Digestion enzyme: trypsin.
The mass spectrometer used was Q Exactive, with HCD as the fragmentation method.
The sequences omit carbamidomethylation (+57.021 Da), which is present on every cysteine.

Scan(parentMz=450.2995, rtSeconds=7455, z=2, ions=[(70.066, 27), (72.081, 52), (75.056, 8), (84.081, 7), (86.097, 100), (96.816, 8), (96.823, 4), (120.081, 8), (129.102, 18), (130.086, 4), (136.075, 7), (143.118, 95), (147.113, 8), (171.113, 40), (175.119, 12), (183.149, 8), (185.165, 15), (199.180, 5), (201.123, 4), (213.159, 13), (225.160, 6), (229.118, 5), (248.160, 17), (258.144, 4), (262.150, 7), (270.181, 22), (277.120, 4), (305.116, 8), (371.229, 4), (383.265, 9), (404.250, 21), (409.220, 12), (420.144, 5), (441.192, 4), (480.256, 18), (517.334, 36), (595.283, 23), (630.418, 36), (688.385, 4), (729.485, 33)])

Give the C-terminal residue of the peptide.
Lysine, symbol K.

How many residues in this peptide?
9 residues in total.

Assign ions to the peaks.
72.081 is immonium V, 84.081 is immonium K-NH3, 86.097 is immonium L/I, 129.102 is y1-H2O, 130.086 is y1-NH3, 143.118 is a2, 147.113 is y1, 171.113 is b2, 185.165 is internal-IV-CO, 201.123 is internal-VT, 213.159 is internal-IV, 248.160 is y2, 258.144 is internal-GVT, 270.181 is b3, 371.229 is internal-IGVT, 383.265 is b4, 404.250 is y4, 517.334 is y5, 630.418 is y6, 729.485 is y7

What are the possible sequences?
GIVLIGVTK
Posterior probability: 99%

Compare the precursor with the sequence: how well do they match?
theoretical_mz=450.2999; error=-0.8 ppm.

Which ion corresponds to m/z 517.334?
The ion observed at m/z 517.334 is y5. It represents the last 5 residues (IGVTK), charge 1+.